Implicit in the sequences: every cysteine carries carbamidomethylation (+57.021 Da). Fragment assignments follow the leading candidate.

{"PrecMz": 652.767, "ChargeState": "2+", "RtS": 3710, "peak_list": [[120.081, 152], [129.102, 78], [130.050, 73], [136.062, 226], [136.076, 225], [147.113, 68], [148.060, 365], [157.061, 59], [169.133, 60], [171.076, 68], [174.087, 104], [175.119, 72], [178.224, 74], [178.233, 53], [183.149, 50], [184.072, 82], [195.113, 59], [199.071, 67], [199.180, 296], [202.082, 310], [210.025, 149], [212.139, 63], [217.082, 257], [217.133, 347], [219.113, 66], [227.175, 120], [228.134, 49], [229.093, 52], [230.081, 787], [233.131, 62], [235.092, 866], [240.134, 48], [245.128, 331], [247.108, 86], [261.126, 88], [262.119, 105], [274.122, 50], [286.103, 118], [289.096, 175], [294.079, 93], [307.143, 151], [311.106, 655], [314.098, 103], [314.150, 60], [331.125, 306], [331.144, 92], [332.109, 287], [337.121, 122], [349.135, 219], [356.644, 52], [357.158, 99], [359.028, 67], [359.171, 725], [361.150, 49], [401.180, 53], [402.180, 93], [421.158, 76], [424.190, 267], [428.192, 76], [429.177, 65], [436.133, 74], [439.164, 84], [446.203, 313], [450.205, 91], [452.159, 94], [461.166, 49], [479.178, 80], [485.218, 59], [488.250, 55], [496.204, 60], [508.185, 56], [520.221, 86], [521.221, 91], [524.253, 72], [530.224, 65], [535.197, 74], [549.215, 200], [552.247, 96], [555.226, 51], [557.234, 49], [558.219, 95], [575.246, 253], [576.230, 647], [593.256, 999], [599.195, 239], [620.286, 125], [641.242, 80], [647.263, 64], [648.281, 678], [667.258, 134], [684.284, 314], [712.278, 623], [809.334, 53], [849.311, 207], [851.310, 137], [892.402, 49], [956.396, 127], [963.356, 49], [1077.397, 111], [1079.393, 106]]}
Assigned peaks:
148.060 → y1 +E
235.092 → y2 +S
349.135 → y3 +N
496.204 → y4 +F
593.256 → y5 +P
311.106 → b2 +YM(ox)
424.190 → b3 +L
641.242 → b5 +CG
712.278 → b6 +A
809.334 → b7 +P
956.396 → b8 +F
130.050 → y1-H2O
217.082 → y2-H2O
331.125 → y3-H2O
332.109 → y3-NH3
479.178 → y4-NH3
575.246 → y5-H2O
576.230 → y5-NH3
647.263 → y6-NH3
247.108 → b2-CH4SO
520.221 → b4-CH4SO
648.281 → b6-CH4SO
892.402 → b8-CH4SO
684.284 → a6
289.096 → CGA internal
331.144 → LCG internal
359.171 → PFN internal
402.180 → LCGA internal
421.158 → M(ox)LC internal
446.203 → PFNS internal
120.081 → Imm-F
136.076 → Imm-Y
Top hit: YM(ox)LCGAPFNSE (prob. 0.99)
Bond coverage: 8 of 10
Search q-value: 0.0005
Source protein: Uncharacterized protein (CGI_10021251, K1RH24)
Location: 112-122
Observed mass: 1303.519 Da

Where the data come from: Sample species: Magallana hongkongensis. Method development for extracting proteins from microscopic biominerals, using the larval shells of the Hong Kong oyster. Shell proteins were extracted and analysed by bottom-up proteomics to establish a reproducible workflow. Recorded for this sample: material: larval shell; time: larva. The digestion used trypsin. Acquisition details: instrument Orbitrap Fusion Lumos, fragmentation HCD.